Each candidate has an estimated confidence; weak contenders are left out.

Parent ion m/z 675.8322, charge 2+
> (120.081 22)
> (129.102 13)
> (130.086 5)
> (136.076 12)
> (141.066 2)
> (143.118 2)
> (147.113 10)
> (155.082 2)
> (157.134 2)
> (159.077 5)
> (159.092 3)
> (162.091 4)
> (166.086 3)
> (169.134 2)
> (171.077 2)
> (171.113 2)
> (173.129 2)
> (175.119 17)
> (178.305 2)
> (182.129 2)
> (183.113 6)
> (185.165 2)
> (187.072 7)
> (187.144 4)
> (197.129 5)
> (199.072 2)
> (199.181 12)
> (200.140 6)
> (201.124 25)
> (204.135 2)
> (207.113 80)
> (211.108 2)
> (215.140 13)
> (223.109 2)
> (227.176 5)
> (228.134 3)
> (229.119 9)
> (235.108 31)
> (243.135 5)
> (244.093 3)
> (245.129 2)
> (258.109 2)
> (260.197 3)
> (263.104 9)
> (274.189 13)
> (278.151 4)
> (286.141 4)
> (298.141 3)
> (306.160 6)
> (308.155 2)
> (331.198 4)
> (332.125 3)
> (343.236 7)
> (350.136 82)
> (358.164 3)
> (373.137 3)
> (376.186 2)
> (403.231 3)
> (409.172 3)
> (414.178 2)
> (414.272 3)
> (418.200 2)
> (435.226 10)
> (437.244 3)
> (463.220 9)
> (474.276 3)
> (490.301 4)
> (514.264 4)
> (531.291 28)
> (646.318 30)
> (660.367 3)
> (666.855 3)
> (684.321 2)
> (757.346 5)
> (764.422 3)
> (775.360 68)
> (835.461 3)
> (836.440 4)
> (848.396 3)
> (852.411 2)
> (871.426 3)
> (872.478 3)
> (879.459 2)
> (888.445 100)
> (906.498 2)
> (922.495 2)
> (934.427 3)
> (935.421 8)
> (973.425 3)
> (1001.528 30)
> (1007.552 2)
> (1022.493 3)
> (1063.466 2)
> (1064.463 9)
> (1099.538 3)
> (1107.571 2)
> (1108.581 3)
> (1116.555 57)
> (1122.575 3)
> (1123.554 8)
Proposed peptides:
  SFDILEDQEVR (very high, 99%)
Molecular formula: C58H91N15O22; Intensity explained: 73%; Backbone bonds with an ion: 9 of 10; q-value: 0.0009; Measured neutral mass: 1349.650 Da
Ions assigned: imm. F (120.081), y(1) (175.119), int. IL-CO (199.181), int. DI-CO (201.124), a(2) (207.113), int. LE-CO (215.140), int. IL (227.176), int. DI (229.119), b(2) (235.108), int. LE (243.135), int. DQ (244.093), int. QE (258.109), int. FD (263.104), y(2) (274.189), b(3)-H2O (332.125), b(3) (350.136), int. LED (358.164), int. EDQ (373.137), int. FDI (376.186), y(3) (403.231), a(4) (435.226), b(4) (463.220), y(4)-NH3 (514.264), y(4) (531.291), y(5) (646.318), y(6)-H2O (757.346), y(6) (775.360), y(7)-NH3 (871.426), y(7) (888.445), y(8) (1001.528), y(9)-NH3 (1099.538), y(9) (1116.555)

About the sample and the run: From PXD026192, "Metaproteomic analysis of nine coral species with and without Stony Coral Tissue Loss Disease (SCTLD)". Conditions of this sample: organism: Pseudodiploria clivosa; material: coral nubbin (tissue with skeleton). Proteins were subjected to digestion with trypsin. These spectra were measured on Orbitrap Fusion Lumos.